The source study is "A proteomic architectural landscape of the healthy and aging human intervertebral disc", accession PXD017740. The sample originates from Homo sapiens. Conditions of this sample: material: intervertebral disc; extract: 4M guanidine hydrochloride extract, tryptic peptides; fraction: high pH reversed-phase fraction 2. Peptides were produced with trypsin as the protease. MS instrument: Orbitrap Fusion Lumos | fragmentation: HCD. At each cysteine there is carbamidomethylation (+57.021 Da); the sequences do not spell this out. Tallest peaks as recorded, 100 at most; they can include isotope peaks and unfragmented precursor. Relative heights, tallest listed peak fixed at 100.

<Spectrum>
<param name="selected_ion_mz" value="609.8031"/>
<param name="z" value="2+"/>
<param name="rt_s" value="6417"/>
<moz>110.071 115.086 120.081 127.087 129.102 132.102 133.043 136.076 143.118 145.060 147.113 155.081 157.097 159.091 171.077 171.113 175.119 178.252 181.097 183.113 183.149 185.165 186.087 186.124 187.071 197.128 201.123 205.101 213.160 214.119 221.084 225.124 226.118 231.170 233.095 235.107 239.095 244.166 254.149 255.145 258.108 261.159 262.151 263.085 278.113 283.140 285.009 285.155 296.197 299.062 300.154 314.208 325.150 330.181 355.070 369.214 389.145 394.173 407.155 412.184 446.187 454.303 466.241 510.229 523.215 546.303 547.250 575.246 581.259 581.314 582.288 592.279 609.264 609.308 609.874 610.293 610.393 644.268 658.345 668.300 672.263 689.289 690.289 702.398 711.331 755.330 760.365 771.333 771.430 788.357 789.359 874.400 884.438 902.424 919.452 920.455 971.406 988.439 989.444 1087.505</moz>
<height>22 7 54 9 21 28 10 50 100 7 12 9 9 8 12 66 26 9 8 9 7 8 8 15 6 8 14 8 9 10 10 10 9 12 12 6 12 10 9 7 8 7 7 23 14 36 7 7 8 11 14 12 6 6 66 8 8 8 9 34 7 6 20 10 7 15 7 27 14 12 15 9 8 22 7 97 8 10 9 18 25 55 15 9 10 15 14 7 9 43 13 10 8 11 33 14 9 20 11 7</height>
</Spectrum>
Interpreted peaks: 132.10: y1 +L, 231.17: y2 +V, 919.45: y8, 171.11: b2 +GL, 300.15: b3 +E, 582.29: b6 +PGQ, 711.33: b7 +E, 874.40: b8 +Y, 988.44: b9 +N, 1087.51: b10 +V, 213.16: y2-H2O, 902.42: y8-NH3, 971.41: b9-NH3, 143.12: a2, 283.14: int PGQ, 389.15: int EYN-H2O, 407.16: int EYN, 412.18: int EPGQ, 575.25: int PGQEY, 689.29: int PGQEYN, 136.08: imm Y, 690.29: int PGQEYN isotope, 920.46: y8 isotope, 989.44: b9 isotope
Best candidate: GLEPGQEYNVL (confident, 99%)
Mods: none | Molecular formula: C54H83N13O19 | Error: -1.0 ppm | Intensity explained: 37% | Bond coverage: 7 of 10 | Protein match: Tenascin (TNC, P24821) | Position in protein: 1042-1052 | Organism: Homo sapiens | Measured neutral mass: 1217.592 Da | Order not shown by the fragments: G1-L2, P4-Q6